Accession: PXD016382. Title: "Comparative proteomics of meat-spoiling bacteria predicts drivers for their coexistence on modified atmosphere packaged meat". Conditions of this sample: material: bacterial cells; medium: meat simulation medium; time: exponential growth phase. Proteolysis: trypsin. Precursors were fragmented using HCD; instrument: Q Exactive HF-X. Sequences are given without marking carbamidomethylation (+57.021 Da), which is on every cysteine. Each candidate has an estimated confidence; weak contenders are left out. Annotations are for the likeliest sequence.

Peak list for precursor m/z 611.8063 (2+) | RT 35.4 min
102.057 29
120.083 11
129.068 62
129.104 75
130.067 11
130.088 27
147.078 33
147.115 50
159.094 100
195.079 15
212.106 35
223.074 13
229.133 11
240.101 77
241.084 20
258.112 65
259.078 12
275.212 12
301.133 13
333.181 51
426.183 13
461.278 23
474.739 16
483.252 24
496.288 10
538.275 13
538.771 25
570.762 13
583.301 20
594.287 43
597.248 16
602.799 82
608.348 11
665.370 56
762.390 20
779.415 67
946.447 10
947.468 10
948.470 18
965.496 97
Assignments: 159.094 = imm W, 965.496 = y8, 602.799 = p-H2O²⁺, 240.101 = b2-H2O, 129.104 = y1-H2O, 779.415 = y7, 258.112 = b2, 665.370 = y6, 333.181 = y3, 147.115 = y1, 102.057 = a1, 130.088 = y1-NH3, 538.771 = y9-NH3²⁺, 483.252 = y8²⁺, 461.278 = y4, 241.084 = b2-NH3, 762.390 = y7-NH3, 948.470 = y8-NH3, 474.739 = y8-NH3²⁺, 597.248 = b5-H2O, 538.275 = y9-H2O²⁺, 301.133 = internal WN, 426.183 = b3-H2O, 608.348 = y5, 120.083 = imm F
Best candidate: EQWNGFKGEK (99%)
Modified residues: none; Elemental formula: C55H79N15O17; Mass error: +16.5 ppm; Cleavages seen: 7 of 9; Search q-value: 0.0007; Residues the ladder does not order: E1-Q2, G8-E9